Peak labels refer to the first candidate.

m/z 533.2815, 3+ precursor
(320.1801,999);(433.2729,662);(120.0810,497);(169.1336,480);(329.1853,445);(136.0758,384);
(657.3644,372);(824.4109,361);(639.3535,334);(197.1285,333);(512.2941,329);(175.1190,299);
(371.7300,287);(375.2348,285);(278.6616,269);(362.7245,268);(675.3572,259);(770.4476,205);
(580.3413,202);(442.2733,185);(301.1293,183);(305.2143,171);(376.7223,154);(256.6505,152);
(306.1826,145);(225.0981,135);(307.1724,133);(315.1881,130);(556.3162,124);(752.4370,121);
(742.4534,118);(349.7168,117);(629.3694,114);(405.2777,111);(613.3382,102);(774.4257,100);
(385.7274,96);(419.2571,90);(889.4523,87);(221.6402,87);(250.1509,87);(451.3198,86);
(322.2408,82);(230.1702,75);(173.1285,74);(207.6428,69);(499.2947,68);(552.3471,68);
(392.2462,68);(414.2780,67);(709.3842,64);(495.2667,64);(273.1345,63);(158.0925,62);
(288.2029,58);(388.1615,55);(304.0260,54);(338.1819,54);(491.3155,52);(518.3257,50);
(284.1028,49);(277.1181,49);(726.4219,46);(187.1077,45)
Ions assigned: 120.0810 F immonium, 136.0758 Y immonium, 158.0925 y1-NH3, 175.1190 y1, 256.6505 y4 2+, 288.2029 y2, 305.2143 cleaved tag, 338.1819 y5 2+, 375.2348 y3, 388.1615 int(YHS), 405.2777 a1, 433.2729 b1, 495.2667 y4-NH3, 512.2941 y4, 552.3471 a2, 580.3413 b2, 675.3572 y5, 709.3842 b3, 774.4257 y6, 824.4109 b4, 889.4523 y7
Proposed peptides:
* (tmtpro)-QFEDVYHSLR: 0.99
Precursor mass error: +0.4 ppm
Bond coverage: 9 of 9
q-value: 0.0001
Organism: Rattus norvegicus
Observed mass: 1596.823 Da
Order not shown by the fragments: none

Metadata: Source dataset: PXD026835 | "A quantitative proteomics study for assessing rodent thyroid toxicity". Species: Rattus norvegicus. Recorded for this sample: strain: Wistar (RjHan:WI), male; material: liver; fraction: 2. Enzymatic digestion was performed using trypsin. The measurements used Q Exactive HF as the mass spectrometer and HCD for fragmentation.